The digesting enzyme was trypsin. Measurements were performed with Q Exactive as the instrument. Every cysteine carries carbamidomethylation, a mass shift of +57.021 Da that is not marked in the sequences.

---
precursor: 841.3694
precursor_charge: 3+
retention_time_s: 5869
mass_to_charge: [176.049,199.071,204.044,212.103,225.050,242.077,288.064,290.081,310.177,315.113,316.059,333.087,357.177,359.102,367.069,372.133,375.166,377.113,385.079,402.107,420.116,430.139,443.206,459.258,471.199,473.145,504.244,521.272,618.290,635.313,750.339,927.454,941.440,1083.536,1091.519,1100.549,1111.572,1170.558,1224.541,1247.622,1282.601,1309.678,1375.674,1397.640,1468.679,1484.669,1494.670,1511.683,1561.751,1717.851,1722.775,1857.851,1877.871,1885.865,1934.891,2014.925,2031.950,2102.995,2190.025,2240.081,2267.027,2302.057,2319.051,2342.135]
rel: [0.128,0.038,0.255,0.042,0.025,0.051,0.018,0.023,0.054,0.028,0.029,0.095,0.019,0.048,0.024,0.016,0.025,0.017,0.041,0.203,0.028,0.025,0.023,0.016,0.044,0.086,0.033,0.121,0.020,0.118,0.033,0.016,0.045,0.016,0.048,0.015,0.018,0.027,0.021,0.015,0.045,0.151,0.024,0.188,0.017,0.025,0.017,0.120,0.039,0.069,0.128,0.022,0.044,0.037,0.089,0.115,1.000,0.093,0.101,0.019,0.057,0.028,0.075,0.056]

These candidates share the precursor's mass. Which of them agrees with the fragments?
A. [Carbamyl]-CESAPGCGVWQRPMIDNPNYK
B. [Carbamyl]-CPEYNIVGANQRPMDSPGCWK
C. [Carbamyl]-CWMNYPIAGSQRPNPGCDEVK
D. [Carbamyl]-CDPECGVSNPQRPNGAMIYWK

A; [Carbamyl]-CESAPGCGVWQRPMIDNPNYK. Matches among the b and y ions: 18 for A, 3 for B, 2 for C and 2 for D.

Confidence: fairly confident
Peak assignments: 2031.950 [y17]; 204.044 [b1]; 402.107 [b3-H2O]; 176.049 [a1]; 521.272 [y4]; 635.313 [y5]; 2014.925 [y17-NH3]; 2190.025 [y19]; 333.087 [b2]; 2102.995 [y18]; 1934.891 [y16]; 473.145 [b4-H2O]; 2319.051 [y20]; 1717.851 [y14]; 310.177 [y2]; 1091.519 [y9]; 1877.871 [y15]; 471.199 [int. PGCGV]; 212.103 [int. NP]; 1561.751 [y12]; 750.339 [y6]; 504.244 [y4-NH3]; 420.116 [b3]; 315.113 [int. PGC]; 2302.057 [y20-NH3]; 375.166 [int. PNY]; 1375.674 [y11]; 618.290 [y5-NH3]; 372.133 [int. PGCG]; 1247.622 [y10]